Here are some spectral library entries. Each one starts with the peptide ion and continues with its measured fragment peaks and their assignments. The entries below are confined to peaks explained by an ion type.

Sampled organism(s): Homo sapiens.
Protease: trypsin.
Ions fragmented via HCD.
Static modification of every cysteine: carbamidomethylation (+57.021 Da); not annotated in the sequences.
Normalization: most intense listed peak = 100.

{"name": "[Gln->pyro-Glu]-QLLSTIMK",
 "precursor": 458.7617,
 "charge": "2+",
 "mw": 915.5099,
 "productMz": [579.317,278.153,197.128,492.284,147.113,692.399,284.159,338.207,391.238,130.086,302.169,129.102,225.123,561.303,260.142,173.128,201.123,215.140,425.239,310.213,508.278,187.144,621.360,337.694],
 "i": [100,47,40,32,27,24,21,20,14,13,12,11,10,7,5,5,4,4,4,4,3,3,3,2],
 "assignment": ["y5+","y2+","a2+","y4+","y1+","y6+","internal-LST-H2O","b3+","y3+","y1-NH3+","internal-LST","y1-H2O+","b2+","y5-H2O+","y2-H2O+","internal-LS-CO","internal-LS","internal-TI","b4+","a3+","b5-H2O+","internal-TI-CO","b6-H2O+","y6-H2O++"]}
Match confidence: 99%

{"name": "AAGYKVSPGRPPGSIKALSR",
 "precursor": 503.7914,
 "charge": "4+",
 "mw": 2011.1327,
 "productMz": [446.272,711.913,663.351,486.283,761.449,668.396,574.368,468.522,624.030,720.395,375.235,468.271,486.033,719.896,115.087,550.667,136.076,647.707,287.687,499.539,143.082,513.309,445.934,262.151,175.119,474.949,448.257,200.103,507.969,499.787,279.174],
 "i": [100,50,41,36,36,36,32,26,26,25,25,25,24,22,22,21,21,19,19,16,14,13,13,12,10,10,9,7,7,7,7],
 "assignment": ["y4+","y14++","b14++","y19++++ 13C","y15++","y13++","y5+","y18++++ 13C","y18+++","b15++ 13C","y3+","y18++++","y19++++","b15++","a2+","y16+++","immonium Y","y19+++","y5++","prec-NH3++++","b2+","y10++","y13+++","y2+","y1+","y14+++","internal-GYKV","b3+","y15+++","prec-NH3++++ 13C","y5-NH3++"]}
Match confidence: 99%